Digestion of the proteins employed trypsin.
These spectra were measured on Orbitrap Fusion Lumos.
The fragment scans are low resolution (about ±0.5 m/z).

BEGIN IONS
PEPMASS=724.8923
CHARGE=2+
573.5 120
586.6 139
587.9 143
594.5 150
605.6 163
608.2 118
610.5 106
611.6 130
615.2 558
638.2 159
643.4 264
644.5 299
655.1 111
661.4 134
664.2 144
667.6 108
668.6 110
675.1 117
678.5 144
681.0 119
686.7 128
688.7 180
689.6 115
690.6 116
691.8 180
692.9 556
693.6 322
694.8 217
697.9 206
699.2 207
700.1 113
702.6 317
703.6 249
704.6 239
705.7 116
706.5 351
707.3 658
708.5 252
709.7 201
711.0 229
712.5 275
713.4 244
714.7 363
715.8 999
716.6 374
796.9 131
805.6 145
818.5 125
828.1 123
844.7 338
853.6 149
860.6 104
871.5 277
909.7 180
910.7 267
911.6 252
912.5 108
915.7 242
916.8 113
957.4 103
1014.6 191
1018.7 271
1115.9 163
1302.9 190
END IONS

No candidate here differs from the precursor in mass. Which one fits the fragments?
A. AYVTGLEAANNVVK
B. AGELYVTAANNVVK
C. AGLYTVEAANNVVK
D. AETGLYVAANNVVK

Option A.

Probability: 0.99
Fragment matches: 573.5 = y5, 605.6 = b6, 608.2 = y12(2+), 644.5 = y6, 805.6 = b8, 844.7 = y8, 1014.6 = y10, 1115.9 = y11, 1302.9 = b13